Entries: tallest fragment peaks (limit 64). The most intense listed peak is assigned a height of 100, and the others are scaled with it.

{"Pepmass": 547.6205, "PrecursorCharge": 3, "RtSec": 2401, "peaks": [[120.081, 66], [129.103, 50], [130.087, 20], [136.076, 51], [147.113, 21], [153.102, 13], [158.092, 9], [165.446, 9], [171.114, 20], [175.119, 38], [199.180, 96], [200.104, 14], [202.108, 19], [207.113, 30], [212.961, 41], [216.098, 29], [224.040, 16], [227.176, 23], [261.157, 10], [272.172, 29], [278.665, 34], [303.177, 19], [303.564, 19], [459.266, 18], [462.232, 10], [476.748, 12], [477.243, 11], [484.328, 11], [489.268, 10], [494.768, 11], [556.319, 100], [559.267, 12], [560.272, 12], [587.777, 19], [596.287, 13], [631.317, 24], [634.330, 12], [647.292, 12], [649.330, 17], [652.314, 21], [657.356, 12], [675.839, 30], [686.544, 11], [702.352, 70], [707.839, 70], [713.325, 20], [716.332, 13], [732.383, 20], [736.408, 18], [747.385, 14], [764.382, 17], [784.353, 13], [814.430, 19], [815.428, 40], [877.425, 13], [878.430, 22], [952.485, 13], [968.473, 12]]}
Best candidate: LIM[+15.9949]DSLHIAAQEQR
Est. probability: 0.99
Calculated mass: 1639.8352 Da
Explained intensity: 35%
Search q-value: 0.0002
Source protein: Mitofusin 2 (MFN2, A0AAF6DM48)
Organism: Bos taurus
Residues whose order the peaks leave open: D4-L6, Q11-E12
Labelled peaks:
  158.092 y1-NH3
  175.119 y1
  199.180 a2
  227.176 b2
  303.177 y2
  476.748 y8^2+
  560.272 y4
  631.317 y5
  634.330 y11^2+
  675.839 y12-CH4SO^2+
  702.352 y6
  707.839 y12^2+
  732.383 y13-CH4SO^2+
  764.382 y13^2+
  815.428 y7
  952.485 y8

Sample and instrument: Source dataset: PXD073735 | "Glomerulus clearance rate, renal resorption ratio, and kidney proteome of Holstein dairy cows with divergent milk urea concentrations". Taxon: Bos taurus. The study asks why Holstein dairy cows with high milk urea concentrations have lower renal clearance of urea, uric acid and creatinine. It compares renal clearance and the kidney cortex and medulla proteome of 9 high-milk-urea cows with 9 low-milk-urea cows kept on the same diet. Experimental condition: strain: German Holstein; material: kidney cortex and medulla; medium: total mixed ration, 15% crude protein. Digest: trypsin. Acquisition was done on Q Exactive HF.